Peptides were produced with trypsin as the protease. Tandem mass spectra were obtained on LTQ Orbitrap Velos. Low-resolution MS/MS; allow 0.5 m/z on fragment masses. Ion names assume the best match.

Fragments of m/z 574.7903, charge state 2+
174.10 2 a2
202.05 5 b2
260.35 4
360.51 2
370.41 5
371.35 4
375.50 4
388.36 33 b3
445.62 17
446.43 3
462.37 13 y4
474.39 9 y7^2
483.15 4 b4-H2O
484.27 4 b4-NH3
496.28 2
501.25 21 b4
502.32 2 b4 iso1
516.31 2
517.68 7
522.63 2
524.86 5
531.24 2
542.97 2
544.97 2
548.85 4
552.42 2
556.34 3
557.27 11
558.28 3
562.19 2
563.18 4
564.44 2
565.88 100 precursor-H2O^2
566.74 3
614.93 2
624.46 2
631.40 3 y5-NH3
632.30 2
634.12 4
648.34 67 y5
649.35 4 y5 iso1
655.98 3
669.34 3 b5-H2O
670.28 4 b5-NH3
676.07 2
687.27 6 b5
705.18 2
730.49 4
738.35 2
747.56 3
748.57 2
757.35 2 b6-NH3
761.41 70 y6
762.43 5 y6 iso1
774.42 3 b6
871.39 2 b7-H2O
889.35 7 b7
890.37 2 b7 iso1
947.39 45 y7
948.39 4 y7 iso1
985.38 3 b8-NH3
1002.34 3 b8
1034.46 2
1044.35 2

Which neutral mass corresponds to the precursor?
Result 1147.566 Da; calc: (m/z − 1.00728) × 2.

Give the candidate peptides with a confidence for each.
NSWIWSDLK
Chance of being right: 0.99